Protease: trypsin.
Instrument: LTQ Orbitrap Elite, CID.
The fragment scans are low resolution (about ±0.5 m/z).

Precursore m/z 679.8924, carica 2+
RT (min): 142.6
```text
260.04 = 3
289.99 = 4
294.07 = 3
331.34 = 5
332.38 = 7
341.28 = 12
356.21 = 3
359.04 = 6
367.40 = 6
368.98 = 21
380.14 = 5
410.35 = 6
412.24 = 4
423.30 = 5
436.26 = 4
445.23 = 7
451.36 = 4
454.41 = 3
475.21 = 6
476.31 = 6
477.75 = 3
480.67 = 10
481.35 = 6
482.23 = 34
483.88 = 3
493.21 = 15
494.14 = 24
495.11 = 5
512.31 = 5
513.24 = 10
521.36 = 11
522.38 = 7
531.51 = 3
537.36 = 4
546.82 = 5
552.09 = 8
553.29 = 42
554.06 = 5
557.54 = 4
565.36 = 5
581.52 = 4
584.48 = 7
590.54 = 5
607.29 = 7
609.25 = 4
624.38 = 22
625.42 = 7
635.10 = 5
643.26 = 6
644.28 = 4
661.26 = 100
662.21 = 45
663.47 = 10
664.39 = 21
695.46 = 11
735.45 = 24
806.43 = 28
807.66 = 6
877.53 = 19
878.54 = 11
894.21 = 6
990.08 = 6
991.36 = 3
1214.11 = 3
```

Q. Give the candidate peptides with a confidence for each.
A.
1) [Gln->pyro-Glu]-QSGILAAAGIYALK [0.99]

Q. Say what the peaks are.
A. y2 260.04 | y3 331.34 | a4 341.28 | b5 482.23 | y4 494.14 | y4 M+1 495.11 | b6 553.29 | b7 or y13^2 624.38 | y6 664.39 | b8 695.46 | y7 735.45 | y8 806.43 | y9 877.53 | y9 M+1 878.54

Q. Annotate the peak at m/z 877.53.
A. The ion y9 gives the peak at m/z 877.53; it corresponds to the last 9 residues (AAAGIYALK), charge 1+.